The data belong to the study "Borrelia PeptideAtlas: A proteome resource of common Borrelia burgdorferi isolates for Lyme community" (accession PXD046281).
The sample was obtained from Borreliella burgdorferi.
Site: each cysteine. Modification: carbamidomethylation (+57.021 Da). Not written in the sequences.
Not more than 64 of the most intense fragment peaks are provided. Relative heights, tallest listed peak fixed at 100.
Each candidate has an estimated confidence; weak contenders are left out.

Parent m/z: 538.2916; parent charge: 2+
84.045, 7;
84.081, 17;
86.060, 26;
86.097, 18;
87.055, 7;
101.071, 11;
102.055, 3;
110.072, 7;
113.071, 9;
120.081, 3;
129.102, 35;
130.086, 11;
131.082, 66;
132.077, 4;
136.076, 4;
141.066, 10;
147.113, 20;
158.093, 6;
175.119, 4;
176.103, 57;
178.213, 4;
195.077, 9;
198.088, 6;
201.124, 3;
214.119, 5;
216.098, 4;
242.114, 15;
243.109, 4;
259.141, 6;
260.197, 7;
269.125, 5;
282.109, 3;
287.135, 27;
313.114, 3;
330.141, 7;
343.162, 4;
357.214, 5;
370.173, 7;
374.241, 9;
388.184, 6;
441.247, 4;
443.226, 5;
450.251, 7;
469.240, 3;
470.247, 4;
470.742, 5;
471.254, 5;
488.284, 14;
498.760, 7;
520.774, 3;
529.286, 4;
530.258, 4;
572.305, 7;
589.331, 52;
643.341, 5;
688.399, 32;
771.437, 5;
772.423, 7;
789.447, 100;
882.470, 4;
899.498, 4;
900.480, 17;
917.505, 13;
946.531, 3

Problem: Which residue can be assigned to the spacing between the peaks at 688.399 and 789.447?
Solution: A difference of 101.048 is observed; it matches threonine (T), residue mass 101.048.

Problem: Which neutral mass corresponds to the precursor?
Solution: It is 1074.569 Da, since (m/z − 1.00728) × 2 gives that value.

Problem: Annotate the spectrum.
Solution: 175.119 (y1 +R), 688.399 (y6), 789.447 (y7 +T), 287.135 (b2 +(ac)-IM), 388.184 (b3 +T), 572.305 (b5 +AL), 772.423 (b7 +SI), 158.093 (y1-NH3), 771.437 (y7-H2O), 269.125 (b2-H2O), 370.173 (b3-H2O), 259.141 (a2), 529.286 (parent-H2O²⁺), 84.045 (immonium E-H2O), 86.097 (immonium L/I), 102.055 (immonium E)

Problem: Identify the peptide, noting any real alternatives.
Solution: (ac)-IMTALSIER
How sure: 90%
Alternative assignments: n/a

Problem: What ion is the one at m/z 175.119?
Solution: m/z 175.119 is identified as y1, representing the last residue (R), charge 1+.

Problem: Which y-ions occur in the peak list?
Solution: y1, y6 and y7.

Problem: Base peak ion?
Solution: Assignment for m/z 789.447: y7, i.e. the last 7 residues (TALSIER), charge 1+.

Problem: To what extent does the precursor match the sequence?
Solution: The computed m/z is 538.2944; the error is therefore -5.3 ppm.